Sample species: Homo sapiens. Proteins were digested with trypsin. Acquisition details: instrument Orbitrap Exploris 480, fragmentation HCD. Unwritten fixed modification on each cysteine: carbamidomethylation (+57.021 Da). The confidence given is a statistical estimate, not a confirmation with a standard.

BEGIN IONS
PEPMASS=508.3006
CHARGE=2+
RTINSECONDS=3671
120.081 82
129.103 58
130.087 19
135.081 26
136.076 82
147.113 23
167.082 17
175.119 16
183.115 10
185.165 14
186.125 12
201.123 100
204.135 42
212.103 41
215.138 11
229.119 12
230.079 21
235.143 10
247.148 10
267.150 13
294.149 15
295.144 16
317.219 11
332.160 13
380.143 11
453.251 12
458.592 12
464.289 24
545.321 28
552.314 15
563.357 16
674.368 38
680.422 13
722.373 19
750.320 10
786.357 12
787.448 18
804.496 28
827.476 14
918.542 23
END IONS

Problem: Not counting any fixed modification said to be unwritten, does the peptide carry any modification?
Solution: Nope.

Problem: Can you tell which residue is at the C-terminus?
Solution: Lysine, K.

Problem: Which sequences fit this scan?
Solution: PNLQVFLGK (prob. 0.99)

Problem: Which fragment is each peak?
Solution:
m/z 120.081: immonium F
m/z 129.103: y1-18
m/z 130.087: y1-17
m/z 147.113: y1
m/z 186.125: y2-18
m/z 204.135: y2
m/z 212.103: b2
m/z 317.219: y3
m/z 453.251: b4
m/z 464.289: y4
m/z 552.314: b5
m/z 563.357: y5
m/z 804.496: y7
m/z 918.542: y8

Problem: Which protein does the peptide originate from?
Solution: Kallikrein-6 (KLK6, Q92876), residues 66 to 74.